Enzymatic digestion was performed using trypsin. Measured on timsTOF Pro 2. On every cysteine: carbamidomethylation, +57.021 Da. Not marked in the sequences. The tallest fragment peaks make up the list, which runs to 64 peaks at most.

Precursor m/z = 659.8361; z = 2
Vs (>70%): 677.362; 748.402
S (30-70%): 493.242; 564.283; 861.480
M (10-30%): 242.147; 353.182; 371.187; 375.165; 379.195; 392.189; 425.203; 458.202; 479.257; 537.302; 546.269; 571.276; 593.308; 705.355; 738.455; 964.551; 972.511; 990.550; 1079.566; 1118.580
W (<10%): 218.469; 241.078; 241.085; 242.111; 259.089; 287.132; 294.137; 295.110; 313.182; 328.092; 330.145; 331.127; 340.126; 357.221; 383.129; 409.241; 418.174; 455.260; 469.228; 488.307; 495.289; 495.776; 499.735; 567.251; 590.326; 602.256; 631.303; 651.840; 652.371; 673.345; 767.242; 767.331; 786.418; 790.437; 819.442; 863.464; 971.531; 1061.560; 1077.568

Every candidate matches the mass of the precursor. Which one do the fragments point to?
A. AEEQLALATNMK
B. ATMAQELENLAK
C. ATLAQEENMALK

Final answer: A, AEEQLALATNMK.

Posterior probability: 99%
Identified fragments: internal-QL (242.147) | internal-EE (259.089) | internal-ATN (287.132) | y(3)-17 (375.165) | y(3) (392.189) | internal-ATNM (418.174) | y(4) (493.242) | y(5)-18 (546.269) | y(5) (564.283) | b(5) (571.276) | y(6) (677.362) | y(7) (748.402) | y(8) (861.480) | y(9)-18 (971.531) | y(9)-17 (972.511) | y(10) (1118.580)